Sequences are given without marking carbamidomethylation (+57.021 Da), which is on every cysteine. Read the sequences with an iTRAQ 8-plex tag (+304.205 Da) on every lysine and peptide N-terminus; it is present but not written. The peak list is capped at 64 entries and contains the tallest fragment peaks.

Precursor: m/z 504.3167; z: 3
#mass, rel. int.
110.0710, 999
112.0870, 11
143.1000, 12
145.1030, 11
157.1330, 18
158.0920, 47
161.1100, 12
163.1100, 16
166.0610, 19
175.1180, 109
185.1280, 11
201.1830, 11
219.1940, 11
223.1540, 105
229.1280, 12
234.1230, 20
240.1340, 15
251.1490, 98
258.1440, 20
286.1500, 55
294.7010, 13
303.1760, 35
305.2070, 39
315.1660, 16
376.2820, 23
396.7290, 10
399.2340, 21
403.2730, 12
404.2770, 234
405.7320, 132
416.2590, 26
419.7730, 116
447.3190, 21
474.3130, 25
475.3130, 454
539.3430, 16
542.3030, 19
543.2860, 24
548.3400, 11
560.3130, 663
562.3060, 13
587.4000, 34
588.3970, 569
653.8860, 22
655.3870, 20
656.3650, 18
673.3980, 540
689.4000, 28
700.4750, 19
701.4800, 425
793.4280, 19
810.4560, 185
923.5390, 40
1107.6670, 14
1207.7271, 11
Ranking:
#1 VALLHLGSLGAR: firm, 99%
Calculated mass: 1509.9298 Da
Precursor error: -1.0 ppm
Explained intensity: 94%
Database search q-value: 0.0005
From protein: Adenosylhomocysteinase (PHATRDRAFT_18319, B7FT14)
Taxon: Phaeodactylum tricornutum
Order taken from the database: G7-S8, G10-A11
Ions assigned: immonium H (110.0710) | immonium R-NH3 (112.0870) | int AL-CO (157.1330) | y1-NH3 (158.0920) | y1 (175.1180) | int AL (185.1280) | int LH-CO (223.1540) | y2-NH3 (229.1280) | int LGS-H2O (240.1340) | int LH (251.1490) | int LGS (258.1440) | y3-NH3 (286.1500) | y3 (303.1760) | int GSLG (315.1660) | a1 (376.2820) | y8-H2O++ (396.7290) | y4-NH3 (399.2340) | b1 (404.2770) | y8++ (405.7320) | y4 (416.2590) | b5++ (419.7730) | a2 (447.3190) | b2 (475.3130) | b8-H2O++ (539.3430) | y6-H2O (542.3030) | y6-NH3 (543.2860) | b8++ (548.3400) | y6 (560.3130) | b3 (588.3970) | y7-H2O (655.3870) | y7-NH3 (656.3650) | y7 (673.3980) | b4 (701.4800) | y8-NH3 (793.4280) | y8 (810.4560) | y9 (923.5390) | y11 (1107.6670)

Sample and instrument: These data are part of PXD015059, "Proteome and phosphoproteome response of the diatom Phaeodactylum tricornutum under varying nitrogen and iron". Organism of origin: Phaeodactylum tricornutum. The sample: material: cells. Digested with trypsin. Source instrument: LTQ Orbitrap Velos.